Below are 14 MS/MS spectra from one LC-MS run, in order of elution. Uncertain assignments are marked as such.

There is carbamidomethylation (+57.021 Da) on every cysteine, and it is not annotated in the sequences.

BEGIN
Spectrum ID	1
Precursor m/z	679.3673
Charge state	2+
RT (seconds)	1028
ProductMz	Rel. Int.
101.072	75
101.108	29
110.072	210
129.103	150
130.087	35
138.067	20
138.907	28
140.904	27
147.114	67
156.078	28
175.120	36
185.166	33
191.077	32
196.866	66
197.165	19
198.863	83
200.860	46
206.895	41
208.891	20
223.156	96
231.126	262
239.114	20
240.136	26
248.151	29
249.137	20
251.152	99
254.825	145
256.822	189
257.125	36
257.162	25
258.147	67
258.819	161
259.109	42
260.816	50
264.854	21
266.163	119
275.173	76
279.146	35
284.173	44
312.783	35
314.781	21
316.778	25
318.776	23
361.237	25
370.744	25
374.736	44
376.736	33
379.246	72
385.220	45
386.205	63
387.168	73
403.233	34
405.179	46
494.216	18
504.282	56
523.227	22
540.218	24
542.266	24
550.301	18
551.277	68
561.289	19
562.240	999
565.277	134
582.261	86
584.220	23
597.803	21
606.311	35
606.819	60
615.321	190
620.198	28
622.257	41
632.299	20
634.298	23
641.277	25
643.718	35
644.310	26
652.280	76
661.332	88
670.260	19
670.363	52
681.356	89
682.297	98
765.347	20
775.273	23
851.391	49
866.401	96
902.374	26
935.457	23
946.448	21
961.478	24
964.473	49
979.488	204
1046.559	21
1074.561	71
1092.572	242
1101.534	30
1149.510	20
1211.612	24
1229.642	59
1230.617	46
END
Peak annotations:
- y1 +K, 147.114
- y2 +H, 284.173
- y6, 765.347
- y7 +T, 866.401
- y8 +I, 979.488
- y9 +I, 1092.572
- y10 +H, 1229.642
- y10^2, 615.321
- b2 +KH, 266.163
- b3 +I, 379.246
- b9, 1074.561
- b10 +H, 1211.612
- b10^2, 606.311
- y1-H2O, 129.103
- y1-NH3, 130.087
- y8-H2O, 961.478
- b2-H2O, 248.151
- b2-NH3, 249.137
- b3-H2O, 361.237
- b7-NH3^2, 403.233
- b10-NH3^2, 597.803
- a1, 101.108
- a9, 1046.559
- precursor-H2O^2, 670.363
- immonium Q, 101.072
- immonium H, 110.072
Candidates: {"KHIITTQTEHK and a sodium ion in place of a proton (+21.982 Da), position not fixed by the fragments": 0.90}

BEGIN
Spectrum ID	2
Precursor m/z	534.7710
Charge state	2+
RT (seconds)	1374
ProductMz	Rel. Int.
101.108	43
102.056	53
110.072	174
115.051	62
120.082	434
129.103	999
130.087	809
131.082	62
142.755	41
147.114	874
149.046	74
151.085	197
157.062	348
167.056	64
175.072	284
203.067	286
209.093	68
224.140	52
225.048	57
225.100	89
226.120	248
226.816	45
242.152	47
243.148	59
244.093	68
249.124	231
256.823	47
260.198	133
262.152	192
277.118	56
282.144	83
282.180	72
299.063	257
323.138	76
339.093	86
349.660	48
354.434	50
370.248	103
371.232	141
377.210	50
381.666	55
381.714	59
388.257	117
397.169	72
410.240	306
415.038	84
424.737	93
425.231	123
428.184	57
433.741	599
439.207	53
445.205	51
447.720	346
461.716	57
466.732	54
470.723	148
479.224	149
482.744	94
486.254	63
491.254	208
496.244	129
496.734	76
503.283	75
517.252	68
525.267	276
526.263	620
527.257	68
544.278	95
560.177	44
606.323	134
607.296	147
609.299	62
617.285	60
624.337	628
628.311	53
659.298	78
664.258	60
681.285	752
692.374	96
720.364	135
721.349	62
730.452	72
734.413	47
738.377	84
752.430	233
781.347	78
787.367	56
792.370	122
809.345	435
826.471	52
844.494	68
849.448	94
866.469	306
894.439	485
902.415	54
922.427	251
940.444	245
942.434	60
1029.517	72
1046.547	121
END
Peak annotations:
- y1 +K, 147.114
- y2 +L, 260.198
- y3 +Q, 388.257
- y4 +D[Cation:Na], 525.267
- y5 +V, 624.337
- y6 +K, 752.430
- y7 +N, 866.469
- y7^2, 433.741
- y8^2 +D, 491.254
- b2 +SD, 203.067
- b4 +NK, 445.205
- b5 +V, 544.278
- b6 +D[Cation:Na], 681.285
- b7 +Q, 809.345
- b8 +L, 922.427
- b8^2, 461.716
- y1-H2O, 129.103
- y1-NH3, 130.087
- y3-H2O, 370.248
- y3-NH3, 371.232
- y5-H2O, 606.323
- y6-H2O, 734.413
- y7-NH3, 849.448
- y7-H2O^2, 424.737
- y7-NH3^2, 425.231
- y8-NH3^2, 482.744
- b4-NH3, 428.184
- b6-NH3, 664.258
- a2, 175.072
- a7, 781.347
- a8, 894.439
- precursor-NH3^2, 526.263
- internal QL, 242.152
- internal NK, 243.148
- internal NKVD[Cation:Na], 479.224
- immonium K, 101.108
Candidates: {"SDNKVDQLK, carrying a sodium ion in place of a proton (+21.982 Da) at an undetermined site": 0.90}

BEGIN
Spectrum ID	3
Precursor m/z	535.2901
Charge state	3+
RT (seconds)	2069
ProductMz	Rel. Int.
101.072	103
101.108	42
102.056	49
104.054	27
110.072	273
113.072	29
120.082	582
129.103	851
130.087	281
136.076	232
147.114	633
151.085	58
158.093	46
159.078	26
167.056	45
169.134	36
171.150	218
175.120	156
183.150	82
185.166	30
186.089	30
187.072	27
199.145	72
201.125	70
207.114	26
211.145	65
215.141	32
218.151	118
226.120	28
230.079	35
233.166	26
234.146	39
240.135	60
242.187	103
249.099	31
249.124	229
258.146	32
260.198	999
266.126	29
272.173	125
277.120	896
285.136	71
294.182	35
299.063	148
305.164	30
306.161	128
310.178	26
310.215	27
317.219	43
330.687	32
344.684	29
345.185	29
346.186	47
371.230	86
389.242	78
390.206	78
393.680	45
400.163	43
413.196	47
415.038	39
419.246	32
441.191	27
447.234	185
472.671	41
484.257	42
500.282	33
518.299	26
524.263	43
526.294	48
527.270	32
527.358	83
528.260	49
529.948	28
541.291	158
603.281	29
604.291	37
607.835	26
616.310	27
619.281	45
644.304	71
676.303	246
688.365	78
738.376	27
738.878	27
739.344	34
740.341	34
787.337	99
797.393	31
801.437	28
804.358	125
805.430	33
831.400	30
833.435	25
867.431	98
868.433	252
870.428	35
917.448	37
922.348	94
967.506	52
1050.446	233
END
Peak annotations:
- y1 +K, 147.114
- y2 +A, 218.151
- y3 +V, 317.219
- y5 +PI, 527.358
- b4, 528.260
- y1-H2O, 129.103
- y1-NH3, 130.087
- y2-NH3, 201.125
- b2-H2O, 226.120
- a1, 101.108
- internal PIV, 310.215
- internal DFH, 400.163
- immonium E, 102.056
- immonium H, 110.072
- immonium F, 120.082
- immonium Y, 136.076
Candidates: {"KDFHYEEKPIVAK": 0.99}
Order not shown by the fragments: K1-H4, Y5-K8, P9-I10

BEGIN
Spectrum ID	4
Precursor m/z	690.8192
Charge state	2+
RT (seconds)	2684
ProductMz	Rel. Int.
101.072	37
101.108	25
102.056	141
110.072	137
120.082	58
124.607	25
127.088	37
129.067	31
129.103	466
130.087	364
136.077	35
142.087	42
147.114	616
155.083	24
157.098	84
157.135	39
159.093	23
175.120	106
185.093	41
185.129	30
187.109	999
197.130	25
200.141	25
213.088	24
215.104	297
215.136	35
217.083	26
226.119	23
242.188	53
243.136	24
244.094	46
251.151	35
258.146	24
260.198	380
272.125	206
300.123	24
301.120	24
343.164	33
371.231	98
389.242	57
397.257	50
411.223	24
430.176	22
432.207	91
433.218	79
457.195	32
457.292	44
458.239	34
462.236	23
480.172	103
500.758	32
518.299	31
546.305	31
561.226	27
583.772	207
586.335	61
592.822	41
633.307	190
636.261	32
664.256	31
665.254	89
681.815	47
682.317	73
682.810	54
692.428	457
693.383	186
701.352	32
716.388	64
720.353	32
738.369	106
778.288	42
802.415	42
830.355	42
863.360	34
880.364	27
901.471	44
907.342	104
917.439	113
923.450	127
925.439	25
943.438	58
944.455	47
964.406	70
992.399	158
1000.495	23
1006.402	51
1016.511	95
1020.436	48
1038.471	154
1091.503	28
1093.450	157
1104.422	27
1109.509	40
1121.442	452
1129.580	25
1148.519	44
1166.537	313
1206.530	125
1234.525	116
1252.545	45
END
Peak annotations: none
Candidates: unknown

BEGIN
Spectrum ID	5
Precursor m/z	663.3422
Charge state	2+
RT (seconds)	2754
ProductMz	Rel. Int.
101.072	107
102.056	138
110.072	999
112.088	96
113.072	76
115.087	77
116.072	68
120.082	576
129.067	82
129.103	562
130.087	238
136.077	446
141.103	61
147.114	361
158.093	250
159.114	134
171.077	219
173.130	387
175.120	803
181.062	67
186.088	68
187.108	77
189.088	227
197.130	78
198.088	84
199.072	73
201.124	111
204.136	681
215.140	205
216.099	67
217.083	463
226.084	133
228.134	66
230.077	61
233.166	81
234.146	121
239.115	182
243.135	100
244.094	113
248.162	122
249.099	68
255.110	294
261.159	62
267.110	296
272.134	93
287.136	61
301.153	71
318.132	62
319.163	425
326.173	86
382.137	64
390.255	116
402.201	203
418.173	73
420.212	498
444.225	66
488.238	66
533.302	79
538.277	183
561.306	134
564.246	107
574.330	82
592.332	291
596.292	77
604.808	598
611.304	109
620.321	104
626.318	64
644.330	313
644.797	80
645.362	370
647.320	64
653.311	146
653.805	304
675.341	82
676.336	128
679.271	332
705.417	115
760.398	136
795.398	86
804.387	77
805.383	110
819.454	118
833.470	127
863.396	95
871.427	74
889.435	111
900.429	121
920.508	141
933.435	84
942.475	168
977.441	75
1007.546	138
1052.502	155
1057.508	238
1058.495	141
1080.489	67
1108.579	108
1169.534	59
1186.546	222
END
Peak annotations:
- y1 +K, 147.114
- y2 +T, 248.162
- y6, 592.332
- y7 +L, 705.417
- y8 +N, 819.454
- y9 +T, 920.508
- y10 +S, 1007.546
- y11 +T, 1108.579
- b2 +TD, 217.083
- b3 +T, 318.132
- y1-H2O, 129.103
- y1-NH3, 130.087
- b2-H2O, 199.072
- a2, 189.088
Candidates: {"TDTSTNLGSSLTK selected as M+1": 0.90}
Order not shown by the fragments: T1-D2, G8-L11

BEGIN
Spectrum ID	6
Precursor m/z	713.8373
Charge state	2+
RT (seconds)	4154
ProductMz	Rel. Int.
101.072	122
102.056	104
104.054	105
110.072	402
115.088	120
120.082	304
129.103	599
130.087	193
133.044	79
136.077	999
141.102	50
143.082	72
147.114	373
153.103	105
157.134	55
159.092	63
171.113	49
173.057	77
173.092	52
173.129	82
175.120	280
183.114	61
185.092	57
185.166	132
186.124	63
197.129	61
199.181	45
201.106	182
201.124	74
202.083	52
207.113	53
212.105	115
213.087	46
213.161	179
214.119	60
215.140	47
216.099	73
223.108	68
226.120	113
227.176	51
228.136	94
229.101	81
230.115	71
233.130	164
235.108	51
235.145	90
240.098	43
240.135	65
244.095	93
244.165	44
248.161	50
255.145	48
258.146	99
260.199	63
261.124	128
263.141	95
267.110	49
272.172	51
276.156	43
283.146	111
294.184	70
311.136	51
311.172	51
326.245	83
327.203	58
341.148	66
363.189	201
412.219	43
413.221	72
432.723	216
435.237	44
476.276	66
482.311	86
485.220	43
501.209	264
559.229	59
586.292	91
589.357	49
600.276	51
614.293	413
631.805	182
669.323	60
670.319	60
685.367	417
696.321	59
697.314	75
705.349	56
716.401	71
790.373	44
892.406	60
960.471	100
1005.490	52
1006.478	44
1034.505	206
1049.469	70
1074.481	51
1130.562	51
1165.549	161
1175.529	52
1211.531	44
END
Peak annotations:
- y1 +K, 147.114
- y2 +E, 276.156
- y3 +S, 363.189
- y4 +I, 476.276
- y5 +L, 589.357
- y9, 1034.505
- y10 +M, 1165.549
- y11^2 +P, 631.805
- b2 +YP, 261.124
- y1-H2O, 129.103
- y1-NH3, 130.087
- y2-H2O, 258.146
- a2, 233.130
- immonium E, 102.056
- immonium M, 104.054
- immonium Y, 136.077
Candidates: {"YPMSNEDLISEK selected as M+1": 0.99}
Order not shown by the fragments: S4-D7

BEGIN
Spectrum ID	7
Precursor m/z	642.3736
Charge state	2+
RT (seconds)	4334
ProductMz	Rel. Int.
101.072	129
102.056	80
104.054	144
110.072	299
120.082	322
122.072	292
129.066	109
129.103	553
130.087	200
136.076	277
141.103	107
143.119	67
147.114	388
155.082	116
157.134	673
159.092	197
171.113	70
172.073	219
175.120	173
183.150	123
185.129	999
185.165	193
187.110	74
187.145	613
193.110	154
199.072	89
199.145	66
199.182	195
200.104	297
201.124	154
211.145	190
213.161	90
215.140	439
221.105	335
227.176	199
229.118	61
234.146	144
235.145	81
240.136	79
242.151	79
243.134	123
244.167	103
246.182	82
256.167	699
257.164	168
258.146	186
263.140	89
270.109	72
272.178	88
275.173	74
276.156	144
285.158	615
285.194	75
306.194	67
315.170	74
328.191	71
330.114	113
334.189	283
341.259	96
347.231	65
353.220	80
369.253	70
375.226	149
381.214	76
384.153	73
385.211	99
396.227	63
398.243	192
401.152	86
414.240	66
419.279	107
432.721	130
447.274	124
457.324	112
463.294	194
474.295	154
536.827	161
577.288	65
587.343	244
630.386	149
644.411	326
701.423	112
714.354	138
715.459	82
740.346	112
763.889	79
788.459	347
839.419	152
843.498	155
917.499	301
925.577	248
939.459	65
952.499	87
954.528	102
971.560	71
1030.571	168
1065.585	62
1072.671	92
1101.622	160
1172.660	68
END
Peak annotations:
- y1 +K, 147.114
- y2 +V, 246.182
- y3 +E, 375.226
- y9, 843.498
- y10 +Q, 971.560
- b2 +GA, 129.066
- b3 +A, 200.104
- y1-H2O, 129.103
- y1-NH3, 130.087
- y4-H2O, 414.240
- y10-NH3, 954.528
- a2, 101.072
- immonium E, 102.056
Candidates: {"GAAIQGGILAGEVK": 0.85, "another sequence or form": 0.15}
Order not shown by the fragments: G1-A2, G6-G11

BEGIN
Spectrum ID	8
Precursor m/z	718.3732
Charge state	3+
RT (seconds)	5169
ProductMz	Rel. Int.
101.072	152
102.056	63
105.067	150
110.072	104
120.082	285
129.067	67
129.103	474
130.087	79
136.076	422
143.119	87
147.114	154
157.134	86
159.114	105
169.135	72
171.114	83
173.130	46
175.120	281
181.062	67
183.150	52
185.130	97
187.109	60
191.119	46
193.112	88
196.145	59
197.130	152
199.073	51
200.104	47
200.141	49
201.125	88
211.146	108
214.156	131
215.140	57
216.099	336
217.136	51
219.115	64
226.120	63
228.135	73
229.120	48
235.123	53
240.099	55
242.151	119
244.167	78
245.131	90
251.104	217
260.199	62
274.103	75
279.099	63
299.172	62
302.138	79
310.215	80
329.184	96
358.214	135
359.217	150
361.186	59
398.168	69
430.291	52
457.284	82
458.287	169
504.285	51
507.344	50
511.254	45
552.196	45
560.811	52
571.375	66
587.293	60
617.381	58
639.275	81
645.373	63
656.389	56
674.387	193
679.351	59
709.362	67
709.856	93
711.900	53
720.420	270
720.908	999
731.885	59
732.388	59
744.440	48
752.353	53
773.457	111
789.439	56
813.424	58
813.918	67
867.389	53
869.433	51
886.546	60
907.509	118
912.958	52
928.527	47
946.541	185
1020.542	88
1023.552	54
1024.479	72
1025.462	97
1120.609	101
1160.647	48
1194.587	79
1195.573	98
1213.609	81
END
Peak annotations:
- y1 +R, 175.120
- y8, 946.541
- y13^2, 731.885
- y14^2 +Y, 813.424
- y16^2 +AQ, 912.958
- b2 +SQ, 216.099
- b3 +L, 329.184
- y8-H2O, 928.527
- b2-NH3, 199.073
- b5-NH3, 511.254
- immonium Q, 101.072
- immonium E, 102.056
- immonium Y, 136.076
- y13^2 iso1, 732.388
Candidates: {"SQLAQYN[Deamidated]GTDKPELYVGIR": 0.75, "another sequence or form": 0.25}

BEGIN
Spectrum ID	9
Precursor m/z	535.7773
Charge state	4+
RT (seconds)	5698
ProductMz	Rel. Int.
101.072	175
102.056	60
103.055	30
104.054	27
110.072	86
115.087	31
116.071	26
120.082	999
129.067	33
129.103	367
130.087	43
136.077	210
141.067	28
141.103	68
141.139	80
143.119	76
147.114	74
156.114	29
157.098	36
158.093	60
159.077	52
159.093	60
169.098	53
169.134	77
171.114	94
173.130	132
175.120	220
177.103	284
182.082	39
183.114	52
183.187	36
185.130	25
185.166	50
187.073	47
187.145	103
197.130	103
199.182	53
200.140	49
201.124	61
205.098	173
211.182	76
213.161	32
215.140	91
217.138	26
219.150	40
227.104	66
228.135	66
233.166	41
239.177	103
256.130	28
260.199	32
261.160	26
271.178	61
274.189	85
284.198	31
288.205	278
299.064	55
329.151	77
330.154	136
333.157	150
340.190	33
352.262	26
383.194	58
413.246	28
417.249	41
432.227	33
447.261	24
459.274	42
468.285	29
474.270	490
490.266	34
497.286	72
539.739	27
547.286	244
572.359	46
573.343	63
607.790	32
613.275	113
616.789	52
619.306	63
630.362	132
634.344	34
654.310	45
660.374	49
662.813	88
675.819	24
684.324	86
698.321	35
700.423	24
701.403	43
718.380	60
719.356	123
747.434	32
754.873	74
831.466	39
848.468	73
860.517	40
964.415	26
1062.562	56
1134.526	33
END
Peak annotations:
- y1 +R, 175.120
- y2 +L, 288.205
- y3 +E, 417.249
- y4 +G, 474.270
- y5 +V, 573.343
- y6 +G, 630.362
- b2 +GF, 205.098
- b3 +Q, 333.157
- b4 +V, 432.227
- b11^2, 616.789
- b12^2 +Y, 698.321
- b13^2 +I, 754.873
- y1-NH3, 158.093
- y2-NH3, 271.178
- b11-H2O^2, 607.790
- a2, 177.103
- internal GV-CO, 129.103
- internal TG-H2O, 141.067
- internal IG-CO, 143.119
- internal GV, 157.098
- internal TG, 159.077
- internal IG, 171.114
- internal GE, 187.073
- internal QV-CO, 200.140
- internal QV, 228.135
- internal VFDK, 490.266
- immonium Q, 101.072
- immonium E, 102.056
- immonium H, 110.072
- immonium F, 120.082
- immonium Y, 136.077
Candidates: {"GFQVFDKDHTGYIGVGELR selected as M+2": 0.99}
Order not shown by the fragments: G1-F2, F5-G11

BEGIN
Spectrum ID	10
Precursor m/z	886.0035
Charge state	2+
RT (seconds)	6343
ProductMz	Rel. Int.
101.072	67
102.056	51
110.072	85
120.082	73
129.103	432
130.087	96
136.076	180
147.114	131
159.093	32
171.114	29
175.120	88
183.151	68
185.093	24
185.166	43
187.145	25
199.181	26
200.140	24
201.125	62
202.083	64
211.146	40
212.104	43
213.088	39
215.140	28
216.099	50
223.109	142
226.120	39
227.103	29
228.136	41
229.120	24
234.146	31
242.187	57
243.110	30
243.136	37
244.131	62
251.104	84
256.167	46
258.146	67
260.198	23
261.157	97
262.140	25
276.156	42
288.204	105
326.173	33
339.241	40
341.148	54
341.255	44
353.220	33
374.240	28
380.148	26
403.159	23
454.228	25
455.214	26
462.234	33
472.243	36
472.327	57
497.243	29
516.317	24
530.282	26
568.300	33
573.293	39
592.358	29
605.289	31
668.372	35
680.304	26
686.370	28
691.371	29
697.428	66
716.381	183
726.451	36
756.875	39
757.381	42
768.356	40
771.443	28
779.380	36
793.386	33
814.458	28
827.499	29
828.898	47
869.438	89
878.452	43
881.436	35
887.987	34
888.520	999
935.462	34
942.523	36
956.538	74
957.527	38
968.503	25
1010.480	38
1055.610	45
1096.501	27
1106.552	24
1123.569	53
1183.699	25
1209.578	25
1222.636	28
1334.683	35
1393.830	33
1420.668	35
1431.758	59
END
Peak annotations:
- y1 +K, 147.114
- y2 +E, 276.156
- y8, 956.538
- y13^2, 771.443
- b2 +DL, 229.120
- b4 +KD, 472.243
- b5 +T, 573.293
- b6 +L, 686.370
- b7 +K, 814.458
- b12^2, 691.371
- y1-H2O, 129.103
- y1-NH3, 130.087
- y2-H2O, 258.146
- y6-H2O, 726.451
- b4-H2O, 454.228
- b4-NH3, 455.214
- b6-H2O, 668.372
- a2, 201.125
- immonium E, 102.056
Candidates: {"DLKDTLKPDLELIEK selected as M+1": 0.85, "another sequence or form": 0.15}
Order not shown by the fragments: D1-L2, K3-D4, P8-L12

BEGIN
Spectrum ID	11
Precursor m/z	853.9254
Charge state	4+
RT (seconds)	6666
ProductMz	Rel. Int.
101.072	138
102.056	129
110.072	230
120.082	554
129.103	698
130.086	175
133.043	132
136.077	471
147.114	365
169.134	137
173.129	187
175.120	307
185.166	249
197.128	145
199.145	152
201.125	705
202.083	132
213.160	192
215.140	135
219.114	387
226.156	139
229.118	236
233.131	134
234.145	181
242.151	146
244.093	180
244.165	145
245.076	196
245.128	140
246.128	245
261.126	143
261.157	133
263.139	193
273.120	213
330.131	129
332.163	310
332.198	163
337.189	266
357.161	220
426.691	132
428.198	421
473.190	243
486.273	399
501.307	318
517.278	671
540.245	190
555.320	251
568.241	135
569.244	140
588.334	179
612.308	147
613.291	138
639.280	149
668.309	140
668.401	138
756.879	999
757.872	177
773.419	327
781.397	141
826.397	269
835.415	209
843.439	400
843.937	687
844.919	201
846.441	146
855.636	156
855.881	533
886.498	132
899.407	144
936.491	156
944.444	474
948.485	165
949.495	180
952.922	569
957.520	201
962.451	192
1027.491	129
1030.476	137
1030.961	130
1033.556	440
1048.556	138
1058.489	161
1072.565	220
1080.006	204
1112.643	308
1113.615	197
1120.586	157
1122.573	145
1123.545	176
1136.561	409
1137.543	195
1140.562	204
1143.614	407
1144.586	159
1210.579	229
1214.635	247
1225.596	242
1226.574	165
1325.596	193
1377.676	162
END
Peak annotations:
- y1 +K, 147.114
- y4 +PNQ, 486.273
- y8, 944.444
- y17^2, 1030.476
- y18^2 +V, 1080.006
- b2 +DI, 229.118
- b4 +DE, 473.190
- b9, 1027.491
- b10 +I, 1140.562
- b19^2, 1136.561
- y1-H2O, 129.103
- y1-NH3, 130.086
- y14-NH3^2, 835.415
- b10-H2O, 1122.573
- b10-NH3, 1123.545
- b21-H2O^2, 1225.596
- a2, 201.125
- internal PKTDII, 668.401
- immonium Q, 101.072
- immonium E, 102.056
- immonium F, 120.082
Candidates: {"DIDEIPKTDIIVEDEFRENPVTENNPNQK selected as M+1": 0.90}
Order not shown by the fragments: D1-I2, D3-E4, I5-D9, E13-N19, P20-V21, T22-N25, P26-Q28

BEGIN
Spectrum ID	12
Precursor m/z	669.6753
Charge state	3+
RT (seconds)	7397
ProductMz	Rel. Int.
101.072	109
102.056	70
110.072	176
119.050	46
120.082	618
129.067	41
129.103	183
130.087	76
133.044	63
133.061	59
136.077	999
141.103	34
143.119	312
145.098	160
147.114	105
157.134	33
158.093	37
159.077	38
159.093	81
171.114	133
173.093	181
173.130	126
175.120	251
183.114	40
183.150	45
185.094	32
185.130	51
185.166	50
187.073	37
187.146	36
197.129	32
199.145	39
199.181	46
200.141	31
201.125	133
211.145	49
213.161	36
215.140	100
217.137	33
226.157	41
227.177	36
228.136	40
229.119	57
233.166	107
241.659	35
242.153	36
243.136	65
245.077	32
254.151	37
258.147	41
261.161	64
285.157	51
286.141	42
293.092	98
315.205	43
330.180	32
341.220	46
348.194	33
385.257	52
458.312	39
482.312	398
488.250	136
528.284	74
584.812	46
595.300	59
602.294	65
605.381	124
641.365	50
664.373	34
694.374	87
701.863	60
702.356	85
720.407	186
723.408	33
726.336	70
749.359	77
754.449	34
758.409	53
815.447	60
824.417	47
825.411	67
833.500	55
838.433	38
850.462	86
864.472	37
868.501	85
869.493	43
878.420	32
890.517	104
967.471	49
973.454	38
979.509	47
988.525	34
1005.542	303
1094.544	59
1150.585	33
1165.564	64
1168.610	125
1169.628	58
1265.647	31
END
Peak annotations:
- y1 +R, 175.120
- y4 +PTD, 488.250
- y5 +N, 602.294
- y6 +F, 749.359
- b2 +FI, 261.161
- y1-NH3, 158.093
- b5-NH3, 528.284
- b6-NH3, 641.365
- b7-NH3, 754.449
- a2, 233.166
- immonium Q, 101.072
- immonium E, 102.056
- immonium F, 120.082
Candidates: {"FIGNLIIENDQFNPTDR selected as M+1": 0.75, "another sequence or form": 0.25}

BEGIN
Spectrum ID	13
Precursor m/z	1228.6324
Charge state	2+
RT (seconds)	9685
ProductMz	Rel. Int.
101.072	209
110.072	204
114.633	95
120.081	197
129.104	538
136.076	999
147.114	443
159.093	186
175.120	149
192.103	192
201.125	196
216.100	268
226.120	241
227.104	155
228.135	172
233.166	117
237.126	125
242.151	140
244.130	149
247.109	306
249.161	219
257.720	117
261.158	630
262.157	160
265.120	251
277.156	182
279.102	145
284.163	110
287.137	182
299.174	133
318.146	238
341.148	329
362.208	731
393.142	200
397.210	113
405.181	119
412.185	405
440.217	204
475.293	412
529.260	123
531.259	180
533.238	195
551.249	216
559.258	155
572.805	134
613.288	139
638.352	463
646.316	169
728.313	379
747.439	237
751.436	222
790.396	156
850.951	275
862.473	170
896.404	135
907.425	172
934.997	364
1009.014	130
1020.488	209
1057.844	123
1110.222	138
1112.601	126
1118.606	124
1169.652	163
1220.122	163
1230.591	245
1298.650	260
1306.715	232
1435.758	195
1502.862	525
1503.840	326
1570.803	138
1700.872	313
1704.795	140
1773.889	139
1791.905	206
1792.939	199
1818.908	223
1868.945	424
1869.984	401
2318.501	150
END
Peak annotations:
- y1 +K, 147.114
- y2 +N, 261.158
- y3 +T, 362.208
- y4 +L, 475.293
- y5 +Y, 638.352
- y6 +I, 751.436
- y10, 1169.652
- y11 +H, 1306.715
- y12 +E, 1435.758
- y15 +ENI, 1791.905
- b2 +YT, 265.120
- b5 +ASQ, 551.249
- b8 +IEN, 907.425
- b9 +I, 1020.488
- b15, 1704.795
- y1-H2O, 129.104
- y2-NH3, 244.130
- y15-H2O, 1773.889
- b2-H2O, 247.109
- b3-H2O, 318.146
- b4-H2O, 405.181
- b5-H2O, 533.238
- b6-H2O, 646.316
- a2, 237.126
- internal ASQ, 287.137
- immonium Q, 101.072
- immonium H, 110.072
- immonium F, 120.081
- immonium Y, 136.076
Candidates: {"YTASQIENIEHFLSAIYLTNK selected as M+1": 0.95}
Order not shown by the fragments: Y1-T2, A3-Q5, E7-N8, F12-A15

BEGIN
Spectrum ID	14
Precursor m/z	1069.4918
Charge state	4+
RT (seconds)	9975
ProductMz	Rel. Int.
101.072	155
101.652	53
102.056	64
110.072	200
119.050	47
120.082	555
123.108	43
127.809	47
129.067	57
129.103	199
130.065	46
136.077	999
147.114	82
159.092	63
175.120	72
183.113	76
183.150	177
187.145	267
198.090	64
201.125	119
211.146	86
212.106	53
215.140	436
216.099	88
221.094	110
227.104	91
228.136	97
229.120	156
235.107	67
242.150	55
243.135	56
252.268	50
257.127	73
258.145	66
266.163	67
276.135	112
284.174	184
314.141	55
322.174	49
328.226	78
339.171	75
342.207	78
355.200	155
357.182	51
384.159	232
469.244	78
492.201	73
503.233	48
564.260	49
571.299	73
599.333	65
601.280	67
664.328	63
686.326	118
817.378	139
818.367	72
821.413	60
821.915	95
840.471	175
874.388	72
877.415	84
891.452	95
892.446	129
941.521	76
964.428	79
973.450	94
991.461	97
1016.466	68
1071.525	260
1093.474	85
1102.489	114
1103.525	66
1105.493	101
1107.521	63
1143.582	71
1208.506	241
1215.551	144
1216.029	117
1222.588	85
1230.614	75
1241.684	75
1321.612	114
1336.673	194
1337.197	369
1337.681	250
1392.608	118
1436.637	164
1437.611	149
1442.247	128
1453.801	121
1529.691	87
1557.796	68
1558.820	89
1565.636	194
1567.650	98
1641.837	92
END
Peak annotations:
- y1 +K, 147.114
- y2 +H, 284.174
- y4 +TW, 571.299
- y5 +D, 686.326
- y6 +M, 817.378
- y7 +F, 964.428
- y8 +E, 1093.474
- y9 +D, 1208.506
- y10 +I, 1321.612
- y11 +D, 1436.637
- y12 +E, 1565.636
- y24^2, 1529.691
- b2 +YG, 221.094
- b3 +Y, 384.159
- b7, 874.388
- b8 +V, 973.450
- b9 +E, 1102.489
- b10 +I, 1215.551
- y1-H2O, 129.103
- y2-H2O, 266.163
- internal QVE-H2O, 339.171
- internal VEI, 342.207
- internal PEK, 355.200
- internal QVE, 357.182
- immonium Q, 101.072
- immonium E, 102.056
- immonium H, 110.072
- immonium F, 120.082
- immonium Y, 136.077
- immonium W, 159.092
Candidates: {"YGYFSQQVEIFQPEKPFDYNNIEDIDEFMDTWHK selected as M+2": 0.90}
Order not shown by the fragments: Y1-G2, F4-Q7, F11-I22, T31-W32

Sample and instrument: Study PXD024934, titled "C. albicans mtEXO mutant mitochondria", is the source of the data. The biological source of the sample is Candida albicans. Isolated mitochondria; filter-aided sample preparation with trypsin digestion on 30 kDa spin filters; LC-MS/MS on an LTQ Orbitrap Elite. The sample: material: isolated mitochondria; extract: FASP trypsin digest. Digestion was done with trypsin. Which instrument and fragmentation? LTQ Orbitrap Elite and HCD.